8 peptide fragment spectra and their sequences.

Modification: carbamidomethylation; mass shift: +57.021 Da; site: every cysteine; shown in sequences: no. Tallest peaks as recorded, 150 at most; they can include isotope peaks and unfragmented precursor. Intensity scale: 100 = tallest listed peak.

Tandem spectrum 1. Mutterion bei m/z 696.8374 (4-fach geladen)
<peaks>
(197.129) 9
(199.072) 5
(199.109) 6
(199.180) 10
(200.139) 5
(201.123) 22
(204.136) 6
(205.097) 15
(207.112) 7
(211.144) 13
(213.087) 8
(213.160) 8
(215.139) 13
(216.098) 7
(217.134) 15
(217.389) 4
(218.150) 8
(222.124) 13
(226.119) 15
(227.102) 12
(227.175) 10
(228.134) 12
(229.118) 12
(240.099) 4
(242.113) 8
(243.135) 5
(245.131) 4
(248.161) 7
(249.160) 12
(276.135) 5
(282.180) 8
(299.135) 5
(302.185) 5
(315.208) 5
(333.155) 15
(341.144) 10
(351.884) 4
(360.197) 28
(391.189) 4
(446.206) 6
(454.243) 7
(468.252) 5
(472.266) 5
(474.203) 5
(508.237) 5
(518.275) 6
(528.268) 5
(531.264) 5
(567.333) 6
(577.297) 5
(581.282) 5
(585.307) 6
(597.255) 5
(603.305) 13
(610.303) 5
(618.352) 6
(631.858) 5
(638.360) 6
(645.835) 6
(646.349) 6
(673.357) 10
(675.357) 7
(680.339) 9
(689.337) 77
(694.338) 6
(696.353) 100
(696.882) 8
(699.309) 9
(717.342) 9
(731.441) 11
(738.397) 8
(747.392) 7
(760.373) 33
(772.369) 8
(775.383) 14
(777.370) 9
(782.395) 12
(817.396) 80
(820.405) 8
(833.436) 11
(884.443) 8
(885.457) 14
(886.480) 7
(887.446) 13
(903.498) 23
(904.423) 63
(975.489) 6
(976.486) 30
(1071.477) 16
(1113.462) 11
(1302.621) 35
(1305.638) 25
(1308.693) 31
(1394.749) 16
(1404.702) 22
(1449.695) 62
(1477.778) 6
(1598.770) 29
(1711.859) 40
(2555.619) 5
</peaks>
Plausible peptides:
1. SGPFGQVFRPDNFVFGQSGAGNNWAK - 0.90
Error: +0.0 ppm; Explained intensity: 32%; Stretches of unproven order: S1-P3, F4-G5, Q6-F8, R9-N12, V14-Q17, G21-N22, N23-W24, A25-K26
Explained peaks:
200.139: y2-H2O
201.123: y2-NH3
216.098: int. SGA
218.150: y2
242.113: b3
333.155: int. FGQ
446.206: b5
508.237: y10-NH3++
518.275: y4
528.268: b10-H2O++
689.337: y6
760.373: y7
817.396: y8
820.405: b8
904.423: y9
1302.621: b12
1449.695: b13

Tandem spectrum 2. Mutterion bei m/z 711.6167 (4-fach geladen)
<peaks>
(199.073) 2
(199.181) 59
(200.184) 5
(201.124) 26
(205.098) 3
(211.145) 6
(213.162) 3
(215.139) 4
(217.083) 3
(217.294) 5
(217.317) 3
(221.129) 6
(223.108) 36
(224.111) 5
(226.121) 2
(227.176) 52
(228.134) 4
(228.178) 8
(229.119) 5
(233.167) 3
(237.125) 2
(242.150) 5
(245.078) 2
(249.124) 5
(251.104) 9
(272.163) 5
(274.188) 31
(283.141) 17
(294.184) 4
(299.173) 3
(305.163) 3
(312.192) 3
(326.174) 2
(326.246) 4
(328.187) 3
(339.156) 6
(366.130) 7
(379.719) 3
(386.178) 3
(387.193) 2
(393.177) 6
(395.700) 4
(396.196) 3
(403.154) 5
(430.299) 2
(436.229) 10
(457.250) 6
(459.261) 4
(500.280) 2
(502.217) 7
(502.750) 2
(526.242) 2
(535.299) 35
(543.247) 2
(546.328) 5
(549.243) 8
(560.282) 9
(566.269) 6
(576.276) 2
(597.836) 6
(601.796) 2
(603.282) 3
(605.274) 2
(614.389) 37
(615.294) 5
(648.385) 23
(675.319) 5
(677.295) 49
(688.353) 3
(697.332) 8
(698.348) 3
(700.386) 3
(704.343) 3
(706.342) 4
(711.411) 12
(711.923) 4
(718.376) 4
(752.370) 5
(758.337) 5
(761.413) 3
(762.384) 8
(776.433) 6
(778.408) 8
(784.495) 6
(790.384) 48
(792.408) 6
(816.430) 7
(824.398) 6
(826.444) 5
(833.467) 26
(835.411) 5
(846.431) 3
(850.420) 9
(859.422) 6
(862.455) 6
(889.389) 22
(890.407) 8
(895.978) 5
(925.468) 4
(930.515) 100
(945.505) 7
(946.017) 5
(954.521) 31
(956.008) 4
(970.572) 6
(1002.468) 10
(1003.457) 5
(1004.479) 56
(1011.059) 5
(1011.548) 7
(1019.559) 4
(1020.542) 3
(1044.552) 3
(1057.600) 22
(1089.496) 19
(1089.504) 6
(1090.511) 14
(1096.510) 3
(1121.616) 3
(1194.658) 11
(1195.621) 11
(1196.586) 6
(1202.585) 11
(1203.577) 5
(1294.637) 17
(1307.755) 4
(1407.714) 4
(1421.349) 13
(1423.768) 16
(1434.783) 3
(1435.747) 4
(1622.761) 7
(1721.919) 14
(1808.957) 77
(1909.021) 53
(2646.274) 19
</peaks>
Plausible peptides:
1. SYDPLTFIQTDKPIYMPGQIVNFR - 0.90
Error: +0.5 ppm; Explained intensity: 23%; Stretches of unproven order: S1-Y2, P4-L5, T6-F7, I8-K12, P13-M16, N22-R24
Explained peaks:
223.108: a2
224.111: a2 M+1
251.104: b2
283.141: int. PGQ
294.184: int. PLT-H2O
299.173: int. GQI
305.163: y2-NH3
312.192: int. PLT
326.174: int. DPL
366.130: b3
436.229: y3
457.250: y8-NH3++
459.261: int. PLTF
535.299: y4
576.276: b5
648.385: y5
776.433: y6
816.430: y7-NH3
824.398: b7
833.467: y7
930.515: y8
1044.552: y9-NH3
1195.621: b21-H2O++
1434.783: y12

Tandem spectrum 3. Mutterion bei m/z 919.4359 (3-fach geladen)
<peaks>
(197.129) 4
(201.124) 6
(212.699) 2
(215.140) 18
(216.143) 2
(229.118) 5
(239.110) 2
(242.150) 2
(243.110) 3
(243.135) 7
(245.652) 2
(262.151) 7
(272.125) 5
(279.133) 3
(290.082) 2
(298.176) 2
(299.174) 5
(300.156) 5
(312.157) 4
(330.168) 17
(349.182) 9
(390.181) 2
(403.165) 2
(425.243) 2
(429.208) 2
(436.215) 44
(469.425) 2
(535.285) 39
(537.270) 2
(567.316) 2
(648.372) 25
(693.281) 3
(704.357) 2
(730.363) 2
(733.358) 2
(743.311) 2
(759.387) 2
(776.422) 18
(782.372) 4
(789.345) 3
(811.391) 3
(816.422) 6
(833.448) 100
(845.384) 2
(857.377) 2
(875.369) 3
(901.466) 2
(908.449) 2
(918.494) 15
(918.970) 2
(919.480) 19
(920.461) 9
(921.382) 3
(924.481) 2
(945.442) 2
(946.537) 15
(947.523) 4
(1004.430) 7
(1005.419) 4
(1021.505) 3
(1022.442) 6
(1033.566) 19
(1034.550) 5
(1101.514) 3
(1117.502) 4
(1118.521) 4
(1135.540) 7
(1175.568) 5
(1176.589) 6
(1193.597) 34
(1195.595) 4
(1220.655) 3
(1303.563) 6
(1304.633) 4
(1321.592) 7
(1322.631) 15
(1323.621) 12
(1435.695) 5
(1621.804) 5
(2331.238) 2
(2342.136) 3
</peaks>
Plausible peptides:
1. TIDLSDDDFLGELECSLGQIVSSSR - 0.99
Error: +0.0 ppm; Explained intensity: 76%; Taxon: Danio rerio; Stretches of unproven order: T1-I2, L4-D8, G11-E12, S24-R25
Explained peaks:
197.129: b2-H2O
201.124: int. LS
215.140: b2
216.143: b2 M+1
229.118: int. ID
242.150: int. QI
243.135: int. EL
262.151: y2
290.082: int. EC
299.174: int. LGQ
300.156: int. LGE
312.157: b3-H2O
330.168: b3
349.182: y3
403.165: int. LEC
425.243: b4-H2O
436.215: y4
535.285: y5
648.372: y6
759.387: y7-NH3
776.422: y7
811.391: y15++
816.422: y8-NH3
833.448: y8
875.369: b8
946.537: y9
1004.430: b9-H2O
1022.442: b9
1033.566: y10
1117.502: b10-H2O
1135.540: b10
1175.568: y11-H2O
1176.589: y11-NH3
1193.597: y11
1303.563: b12-H2O
1304.633: y12-H2O
1321.592: b12
1322.631: y12
1435.695: y13
1621.804: y15

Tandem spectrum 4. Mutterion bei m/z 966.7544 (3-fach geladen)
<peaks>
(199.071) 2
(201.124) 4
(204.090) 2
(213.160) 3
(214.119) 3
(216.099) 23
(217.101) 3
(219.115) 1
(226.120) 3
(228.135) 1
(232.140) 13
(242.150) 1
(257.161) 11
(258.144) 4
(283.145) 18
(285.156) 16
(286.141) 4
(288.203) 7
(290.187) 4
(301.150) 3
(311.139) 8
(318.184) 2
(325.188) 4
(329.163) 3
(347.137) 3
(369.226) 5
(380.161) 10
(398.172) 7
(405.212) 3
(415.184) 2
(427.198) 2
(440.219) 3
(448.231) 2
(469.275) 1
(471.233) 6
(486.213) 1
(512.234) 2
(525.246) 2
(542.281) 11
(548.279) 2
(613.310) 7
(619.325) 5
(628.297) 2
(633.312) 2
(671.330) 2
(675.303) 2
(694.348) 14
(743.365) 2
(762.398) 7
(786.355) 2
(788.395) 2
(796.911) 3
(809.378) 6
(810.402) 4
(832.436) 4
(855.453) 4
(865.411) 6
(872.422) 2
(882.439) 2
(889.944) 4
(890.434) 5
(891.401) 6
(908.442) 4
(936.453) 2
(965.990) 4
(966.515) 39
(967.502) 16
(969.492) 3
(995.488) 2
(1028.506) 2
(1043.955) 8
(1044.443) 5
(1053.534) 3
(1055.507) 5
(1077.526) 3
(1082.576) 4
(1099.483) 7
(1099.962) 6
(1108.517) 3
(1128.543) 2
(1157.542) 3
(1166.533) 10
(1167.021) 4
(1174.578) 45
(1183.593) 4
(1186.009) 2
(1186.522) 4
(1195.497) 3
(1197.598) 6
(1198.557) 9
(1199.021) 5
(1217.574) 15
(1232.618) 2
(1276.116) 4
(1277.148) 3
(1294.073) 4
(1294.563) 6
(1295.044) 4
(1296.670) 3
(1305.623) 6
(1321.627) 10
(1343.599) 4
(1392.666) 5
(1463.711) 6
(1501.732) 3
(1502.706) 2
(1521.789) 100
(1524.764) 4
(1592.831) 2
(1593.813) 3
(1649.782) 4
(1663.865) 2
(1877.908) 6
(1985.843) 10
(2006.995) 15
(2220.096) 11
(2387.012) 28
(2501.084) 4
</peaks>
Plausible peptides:
1. FYSIGDQTGFGEDHCQFVDSFLDGR via the M+1 peak - 0.90
Explained intensity: 22%; Stretches of unproven order: F1-Y2, G5-Q7, G9-H14, S20-D23, G24-R25
Explained peaks:
232.140: y2
258.144: int. SIG
283.145: a2
286.141: int. IGD
311.139: b2
329.163: y3-H2O
380.161: b3-H2O
398.172: b3
694.348: y6
809.378: y7
890.434: y8-H2O
908.442: y8
1043.955: y18++
1055.507: y9
1099.483: b10-NH3
1166.533: y10-NH3
1183.593: y10
1294.073: y23++
1343.599: y11
1985.843: y17
2387.012: y21

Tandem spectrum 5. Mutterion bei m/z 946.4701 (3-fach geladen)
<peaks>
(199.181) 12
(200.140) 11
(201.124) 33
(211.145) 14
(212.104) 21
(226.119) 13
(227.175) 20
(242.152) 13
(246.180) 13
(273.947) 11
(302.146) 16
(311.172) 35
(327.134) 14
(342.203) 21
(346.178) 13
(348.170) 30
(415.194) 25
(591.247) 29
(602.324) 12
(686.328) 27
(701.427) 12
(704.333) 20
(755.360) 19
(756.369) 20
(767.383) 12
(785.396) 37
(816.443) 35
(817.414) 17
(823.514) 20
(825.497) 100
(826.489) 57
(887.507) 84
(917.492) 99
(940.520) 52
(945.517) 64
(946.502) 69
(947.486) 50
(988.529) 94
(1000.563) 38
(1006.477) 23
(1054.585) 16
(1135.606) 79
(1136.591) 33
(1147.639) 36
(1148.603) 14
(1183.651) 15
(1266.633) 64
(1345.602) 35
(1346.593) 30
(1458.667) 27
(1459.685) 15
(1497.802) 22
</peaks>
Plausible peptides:
1. ISYYEVSPNYEILMFATDVDQIVK - 0.90
Error: +0.1 ppm; Explained intensity: 32%; Taxon: Danio rerio; Stretches of unproven order: I1-S2, Y3-V6, S7-E11, V19-I22, V23-K24
Explained peaks:
201.124: b2
246.180: y2
342.203: y6-H2O++
346.178: b3-H2O
701.427: y6
755.360: b6
816.443: y7
917.492: y8
988.529: y9
1135.606: y10
1266.633: y11
1345.602: b11
1458.667: b12

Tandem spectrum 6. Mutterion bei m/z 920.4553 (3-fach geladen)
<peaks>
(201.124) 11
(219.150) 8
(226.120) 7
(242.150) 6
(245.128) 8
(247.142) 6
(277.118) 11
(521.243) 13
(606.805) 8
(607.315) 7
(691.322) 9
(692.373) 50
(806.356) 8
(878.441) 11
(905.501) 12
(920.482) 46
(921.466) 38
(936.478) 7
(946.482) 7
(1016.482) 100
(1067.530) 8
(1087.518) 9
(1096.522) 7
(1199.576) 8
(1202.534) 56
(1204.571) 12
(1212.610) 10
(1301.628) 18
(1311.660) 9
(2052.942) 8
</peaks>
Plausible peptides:
1. IHEAAGLPFFEVFVDAPLDVCEQR - 0.90
Error: +0.6 ppm; Explained intensity: 66%; Taxon: Danio rerio; Stretches of unproven order: I1-A4, A5-L7, P8-F9, F10-E11, P17-L18, V20-R24
Explained peaks:
219.150: int. VF-CO
226.120: b4++
242.150: int. AGL
245.128: int. PF
247.142: int. VF
277.118: int. FE
521.243: int. PFFE
606.805: b11++
691.322: y5
692.373: b7
806.356: y6
936.478: b9
1016.482: y8
1087.518: y9
1202.534: y10
1212.610: b11
1301.628: y11
1311.660: b12

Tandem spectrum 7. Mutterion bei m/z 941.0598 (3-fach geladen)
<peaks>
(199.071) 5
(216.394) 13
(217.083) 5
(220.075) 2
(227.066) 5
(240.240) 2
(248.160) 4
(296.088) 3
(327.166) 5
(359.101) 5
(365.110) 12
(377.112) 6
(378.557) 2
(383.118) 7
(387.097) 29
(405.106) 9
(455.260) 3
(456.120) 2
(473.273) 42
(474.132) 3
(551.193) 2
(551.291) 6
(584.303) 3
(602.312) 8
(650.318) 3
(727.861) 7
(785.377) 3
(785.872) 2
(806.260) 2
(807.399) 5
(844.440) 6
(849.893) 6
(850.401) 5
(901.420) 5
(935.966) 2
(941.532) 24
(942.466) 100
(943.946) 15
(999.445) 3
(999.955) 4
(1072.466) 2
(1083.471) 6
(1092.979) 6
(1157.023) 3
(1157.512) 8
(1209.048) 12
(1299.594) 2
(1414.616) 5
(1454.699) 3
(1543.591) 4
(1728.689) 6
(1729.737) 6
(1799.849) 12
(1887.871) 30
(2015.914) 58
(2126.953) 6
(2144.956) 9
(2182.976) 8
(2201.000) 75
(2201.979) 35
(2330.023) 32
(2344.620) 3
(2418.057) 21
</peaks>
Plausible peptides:
1. EDCSEGQESTEDRPQNDLEEPQTK - 0.99
Error: -1.9 ppm; Explained intensity: 53%; Taxon: Danio rerio; Stretches of unproven order: E1-C3, G6-Q7, R13-D17, L18-E19, P21-Q22, T23-K24
Explained peaks:
217.083: a2
227.066: b2-H2O
248.160: y2
327.166: int. PQT
377.112: a3
387.097: b3-H2O
405.106: b3
455.260: y4-H2O
473.273: y4
474.132: b4-H2O
584.303: y5-H2O
602.312: y5
727.861: y12++
785.377: y13++
785.872: y13++ M+1
806.260: b7
844.440: y7
849.893: y14++
850.401: y14++ M+1
943.946: y16++
999.445: y17-H2O++
999.955: y17-NH3++
1157.023: y20-NH3++
1209.048: y21++
1454.699: y12
1799.849: y15
2015.914: y17
2126.953: y18-NH3
2182.976: y19-H2O
2201.000: y19
2330.023: y20

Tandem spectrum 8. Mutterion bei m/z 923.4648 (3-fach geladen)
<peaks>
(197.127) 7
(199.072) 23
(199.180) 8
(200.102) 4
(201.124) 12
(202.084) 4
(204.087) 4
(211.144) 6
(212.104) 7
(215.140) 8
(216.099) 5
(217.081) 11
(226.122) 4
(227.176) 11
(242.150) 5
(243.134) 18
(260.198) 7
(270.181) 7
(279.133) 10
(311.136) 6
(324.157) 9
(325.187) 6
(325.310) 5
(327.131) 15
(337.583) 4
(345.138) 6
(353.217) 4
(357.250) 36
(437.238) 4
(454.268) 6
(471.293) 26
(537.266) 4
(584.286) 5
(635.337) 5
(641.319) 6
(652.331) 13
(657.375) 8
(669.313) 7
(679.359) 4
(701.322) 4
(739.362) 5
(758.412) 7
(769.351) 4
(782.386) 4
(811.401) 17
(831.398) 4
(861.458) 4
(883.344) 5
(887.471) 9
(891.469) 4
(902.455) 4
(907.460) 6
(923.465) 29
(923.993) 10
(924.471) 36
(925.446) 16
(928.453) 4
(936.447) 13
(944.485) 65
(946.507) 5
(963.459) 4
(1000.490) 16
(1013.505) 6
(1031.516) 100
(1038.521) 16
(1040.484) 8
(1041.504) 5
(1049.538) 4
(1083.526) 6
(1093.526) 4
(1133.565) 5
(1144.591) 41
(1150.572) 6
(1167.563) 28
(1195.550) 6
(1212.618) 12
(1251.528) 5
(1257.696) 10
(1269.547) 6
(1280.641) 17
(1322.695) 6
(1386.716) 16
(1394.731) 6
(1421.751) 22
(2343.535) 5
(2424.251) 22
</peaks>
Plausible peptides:
1. DTQPPETVQSWIELLSGETWNPLK - 0.99
Error: +0.8 ppm; Explained intensity: 58%; Taxon: Danio rerio; Stretches of unproven order: D1-T2, P4-T7, V8-I12, L23-K24
Explained peaks:
199.072: b2-H2O
199.180: int. LL-CO
201.124: int. TV
211.144: int. PL
212.104: int. NP
215.140: int. IE-CO
216.099: int. QS
217.081: b2
227.176: int. LL
243.134: int. IE
260.198: y2
324.157: int. PPE
325.187: int. NPL
327.131: b3-H2O
345.138: b3
357.250: y3
454.268: y4-NH3
471.293: y4
652.331: int. PPETVQ
657.375: y5
758.412: y6
769.351: b7
887.471: y7
923.465: precursor+++
944.485: y8
1013.505: y9-H2O
1031.516: y9
1144.591: y10
1212.618: y21++
1257.696: y11
1386.716: y12
2424.251: y21

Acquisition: The sample material stems from Danio rerio. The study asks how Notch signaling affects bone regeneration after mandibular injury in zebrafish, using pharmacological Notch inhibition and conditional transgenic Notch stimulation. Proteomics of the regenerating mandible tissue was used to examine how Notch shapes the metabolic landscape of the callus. Homogenized mandible tissue protein (200 µg) digested by FASP with LysC and trypsin, C18 desalted; nanoUPLC 180 min reversed-phase gradient on Q Exactive HF, positive ESI, Top15 data-dependent HCD. Digestion was done with trypsin. Measured on Q Exactive HF. Processing: isotope clusters collapsed and converted to charge 1; other peaks left as measured.